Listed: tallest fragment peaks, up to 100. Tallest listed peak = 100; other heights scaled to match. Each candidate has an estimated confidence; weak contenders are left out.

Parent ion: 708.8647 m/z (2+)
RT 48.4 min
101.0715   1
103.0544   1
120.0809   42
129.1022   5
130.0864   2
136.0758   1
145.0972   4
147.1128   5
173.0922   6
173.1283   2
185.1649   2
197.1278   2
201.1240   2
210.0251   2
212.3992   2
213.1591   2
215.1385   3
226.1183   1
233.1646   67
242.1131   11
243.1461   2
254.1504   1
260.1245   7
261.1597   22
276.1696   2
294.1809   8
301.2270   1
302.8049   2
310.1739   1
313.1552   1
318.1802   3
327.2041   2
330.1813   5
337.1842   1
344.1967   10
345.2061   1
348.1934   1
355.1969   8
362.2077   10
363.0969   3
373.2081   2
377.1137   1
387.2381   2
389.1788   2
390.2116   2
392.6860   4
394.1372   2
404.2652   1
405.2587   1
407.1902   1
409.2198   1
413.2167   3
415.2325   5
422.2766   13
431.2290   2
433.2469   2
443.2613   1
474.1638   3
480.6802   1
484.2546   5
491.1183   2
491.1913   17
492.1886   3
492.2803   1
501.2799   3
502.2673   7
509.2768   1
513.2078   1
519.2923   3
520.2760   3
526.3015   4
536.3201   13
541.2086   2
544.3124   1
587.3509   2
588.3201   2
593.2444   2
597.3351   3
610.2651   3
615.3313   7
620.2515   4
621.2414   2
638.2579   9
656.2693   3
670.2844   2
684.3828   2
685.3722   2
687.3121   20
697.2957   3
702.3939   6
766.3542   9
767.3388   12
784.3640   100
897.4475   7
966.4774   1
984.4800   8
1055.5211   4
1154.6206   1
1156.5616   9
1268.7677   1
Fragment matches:
147.1128 → y1 +K
294.1809 → y2 +F
422.2766 → y3 +K
536.3201 → y4 +N
687.3121 → y5 +C[Trioxidation]
784.3640 → y6 +P
392.6860 → y6++
897.4475 → y7 +L
984.4800 → y8 +S
1055.5211 → y9 +A
1156.5616 → y10 +T
261.1597 → b2 +FI
362.2077 → b3 +T
433.2469 → b4 +A
520.2760 → b5 +S
129.1022 → y1-H2O
130.0864 → y1-NH3
276.1696 → y2-H2O
404.2652 → y3-H2O
519.2923 → y4-NH3
670.2844 → y5-NH3
767.3388 → y6-NH3
966.4774 → y8-H2O
243.1461 → b2-H2O
344.1967 → b3-H2O
415.2325 → b4-H2O
502.2673 → b5-H2O
233.1646 → a2
492.2803 → a5
145.0972 → internal-TA-CO
173.0922 → internal-TA
173.1283 → internal-SL-CO
197.1278 → internal-IT-H2O
201.1240 → internal-SL
215.1385 → internal-IT
242.1131 → internal-TAS-H2O
260.1245 → internal-TAS
363.0969 → internal-PC[Trioxidation]N
373.2081 → internal-ITAS
390.2116 → internal-NKF
394.1372 → internal-C[Trioxidation]NK
491.1913 → internal-PC[Trioxidation]NK
541.2086 → internal-C[Trioxidation]NKF
638.2579 → internal-PC[Trioxidation]NKF
120.0809 → imm. F
Candidate: FITASLPC[Trioxidation]NKFK
How sure: strong, 90%
Other contenders: none in contention
Modifications: trioxidation on C8
Chemical formula: C64H101N15O19S
Theoretical neutral mass: 1415.7119 Da
Backbone bonds with an ion: 10 of 11
Stretches of unproven order: F1-I2

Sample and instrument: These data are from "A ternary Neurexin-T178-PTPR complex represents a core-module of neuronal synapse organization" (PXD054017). Species listed for the study: Mus musculus and Rattus norvegicus. Digest: trypsin.